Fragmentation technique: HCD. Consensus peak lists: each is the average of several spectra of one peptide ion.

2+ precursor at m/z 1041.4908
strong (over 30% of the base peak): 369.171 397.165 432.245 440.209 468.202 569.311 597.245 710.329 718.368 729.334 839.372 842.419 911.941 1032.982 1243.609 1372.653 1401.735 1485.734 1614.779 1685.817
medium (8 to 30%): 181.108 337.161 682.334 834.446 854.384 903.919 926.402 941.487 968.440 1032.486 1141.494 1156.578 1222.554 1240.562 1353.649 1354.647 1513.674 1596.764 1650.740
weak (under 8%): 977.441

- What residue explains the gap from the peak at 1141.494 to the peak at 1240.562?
  Between the peaks lies a gap of 99.068, matching valine (V), for which the residue mass is 99.068.

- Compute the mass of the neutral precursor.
  2080.967 Da, from (m/z − 1.00728) × 2.

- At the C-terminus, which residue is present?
  K (lysine).

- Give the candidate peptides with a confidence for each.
  MGAHAEIESNTVIC[+57.0215]HGVEK
Match confidence: high

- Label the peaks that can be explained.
  337.161 → int. GAHA
369.171 → a4
397.165 → b4
432.245 → y4
440.209 → a5
468.202 → b5
597.245 → b6
682.334 → a7
710.329 → b7
729.334 → y6
839.372 → b8
842.419 → y7
854.384 → b16²⁺
903.919 → b17²⁺
911.941 → y16²⁺
926.402 → b9
941.487 → y8
968.440 → b18²⁺
1032.486 → parent-H2O²⁺
1032.982 → parent-NH3²⁺
1141.494 → b11
1156.578 → y10
1222.554 → b12-H2O
1240.562 → b12
1243.609 → y11
1353.649 → b13
1354.647 → y12-H2O
1372.653 → y12
1485.734 → y13
1513.674 → b14
1596.764 → y14-H2O
1614.779 → y14
1650.740 → b15
1685.817 → y15

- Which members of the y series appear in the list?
  y4, y6, y7, y8, y10, y11, y12, y13, y14, y15 and y16.

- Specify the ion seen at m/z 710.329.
  The identity of the m/z 710.329 peak is b7: the first 7 residues (MGAHAEI), charge 1+.

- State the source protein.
  UDP-N-acetylglucosamine 1-carboxyvinyltransferase (murA, P0A749), residues 341 to 359.

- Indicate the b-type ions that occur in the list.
  b4, b5, b6, b7, b8, b9, b11, b12, b13, b14, b15, b16, b17 and b18.